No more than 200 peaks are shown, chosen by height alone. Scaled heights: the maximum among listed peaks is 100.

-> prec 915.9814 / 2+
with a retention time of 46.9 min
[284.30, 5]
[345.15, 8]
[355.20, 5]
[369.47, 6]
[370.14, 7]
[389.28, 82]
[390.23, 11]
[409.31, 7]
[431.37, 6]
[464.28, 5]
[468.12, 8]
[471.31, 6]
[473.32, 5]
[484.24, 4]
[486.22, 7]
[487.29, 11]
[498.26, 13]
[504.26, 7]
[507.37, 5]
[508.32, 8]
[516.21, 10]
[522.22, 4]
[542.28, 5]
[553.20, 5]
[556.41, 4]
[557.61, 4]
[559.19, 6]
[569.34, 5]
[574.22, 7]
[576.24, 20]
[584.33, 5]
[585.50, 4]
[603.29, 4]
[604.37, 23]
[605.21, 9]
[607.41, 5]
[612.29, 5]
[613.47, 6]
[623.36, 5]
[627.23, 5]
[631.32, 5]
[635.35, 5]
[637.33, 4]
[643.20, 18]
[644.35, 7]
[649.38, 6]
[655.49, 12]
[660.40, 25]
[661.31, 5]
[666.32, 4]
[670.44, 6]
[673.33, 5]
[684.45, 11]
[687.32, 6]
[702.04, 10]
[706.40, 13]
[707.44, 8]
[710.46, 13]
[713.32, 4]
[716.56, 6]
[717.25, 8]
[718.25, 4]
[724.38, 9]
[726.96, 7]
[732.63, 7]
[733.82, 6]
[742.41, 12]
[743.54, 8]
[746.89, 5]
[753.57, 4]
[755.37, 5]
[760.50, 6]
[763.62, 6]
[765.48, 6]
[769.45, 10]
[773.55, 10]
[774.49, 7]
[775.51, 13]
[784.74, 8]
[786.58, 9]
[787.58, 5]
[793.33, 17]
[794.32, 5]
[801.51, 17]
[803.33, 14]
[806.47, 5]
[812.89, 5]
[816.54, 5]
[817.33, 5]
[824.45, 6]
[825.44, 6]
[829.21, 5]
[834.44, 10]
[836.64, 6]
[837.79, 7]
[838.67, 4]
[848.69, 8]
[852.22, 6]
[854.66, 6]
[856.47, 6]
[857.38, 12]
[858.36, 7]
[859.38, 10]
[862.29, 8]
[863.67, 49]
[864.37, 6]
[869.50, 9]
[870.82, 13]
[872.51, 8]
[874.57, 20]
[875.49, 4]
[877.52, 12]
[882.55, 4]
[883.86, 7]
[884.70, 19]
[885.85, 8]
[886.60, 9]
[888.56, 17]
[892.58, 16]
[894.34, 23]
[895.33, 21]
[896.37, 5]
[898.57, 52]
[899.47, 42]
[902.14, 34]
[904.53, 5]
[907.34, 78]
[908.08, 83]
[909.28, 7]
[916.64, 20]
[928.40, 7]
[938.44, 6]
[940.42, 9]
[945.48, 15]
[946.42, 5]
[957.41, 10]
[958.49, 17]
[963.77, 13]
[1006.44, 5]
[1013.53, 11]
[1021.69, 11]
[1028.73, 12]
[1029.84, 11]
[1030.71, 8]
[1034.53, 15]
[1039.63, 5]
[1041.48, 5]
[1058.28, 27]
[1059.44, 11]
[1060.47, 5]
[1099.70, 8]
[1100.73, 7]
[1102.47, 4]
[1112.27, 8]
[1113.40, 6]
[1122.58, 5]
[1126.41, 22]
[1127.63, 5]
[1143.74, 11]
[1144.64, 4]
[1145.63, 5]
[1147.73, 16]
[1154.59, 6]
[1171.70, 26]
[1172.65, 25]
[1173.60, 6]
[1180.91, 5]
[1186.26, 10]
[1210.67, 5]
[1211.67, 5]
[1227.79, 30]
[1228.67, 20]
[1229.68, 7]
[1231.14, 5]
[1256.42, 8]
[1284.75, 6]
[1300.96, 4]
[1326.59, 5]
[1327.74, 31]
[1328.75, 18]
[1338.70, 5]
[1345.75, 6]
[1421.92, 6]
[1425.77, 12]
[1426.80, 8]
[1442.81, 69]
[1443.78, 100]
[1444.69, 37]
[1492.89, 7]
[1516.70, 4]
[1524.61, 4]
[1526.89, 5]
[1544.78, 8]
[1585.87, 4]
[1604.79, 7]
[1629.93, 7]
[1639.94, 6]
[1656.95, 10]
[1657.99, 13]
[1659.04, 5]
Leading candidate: RASC(cam)EQAAALLGVDTLR
Posterior probability: 99%
PTMs: carbamidomethylation on C4 | Molecular formula: C75H131N25O26S | Monoisotopic mass: 1829.9418 Da | Bonds covered: 10 of 16 | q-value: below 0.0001 | Source protein: Galactokinase (H641_04738, U1EZ08) | Order not shown by the fragments: R1-E5, G12-V13, T15-L16
Ions assigned:
  389.28 y(3) +TLR
  504.26 y(4) +D
  660.40 y(6) +GV
  773.55 y(7) +L
  886.60 y(8) +L
  1028.73 y(10) +AA
  1099.70 y(11) +A
  1227.79 y(12) +Q
  604.37 b(5)
  803.33 b(7) +QA
  874.57 b(8) +A
  945.48 b(9) +A
  1171.70 b(11) +LL
  1327.74 b(13) +GV
  1442.81 b(14) +D
  1656.95 b(16) +TL
  487.29 y(4)-NH3
  1585.87 y(15)-H2O
  856.47 b(8)-H2O
  857.38 b(8)-NH3
  1154.59 b(11)-NH3
  1425.77 b(14)-NH3
  1526.89 b(15)-NH3
  1639.94 b(16)-NH3
  576.24 a(5)
  775.51 a(7)
  907.34 p-H2O++
  390.23 y(3) iso1
  605.21 b(5) iso1
  661.31 y(6) iso1
  858.36 b(8)-NH3 iso1
  875.49 b(8) iso1
  946.42 b(9) iso1
  1100.73 y(11) iso1
  1172.65 b(11) iso1
  1328.75 b(13) iso1
  1426.80 b(14)-NH3 iso1

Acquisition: The biological material was derived from Cutibacterium granulosum DSM 20700. Cleavage enzyme: trypsin. Acquisition details: instrument Orbitrap Fusion Lumos, fragmentation CID. The fragment scans are low resolution (about ±0.5 m/z).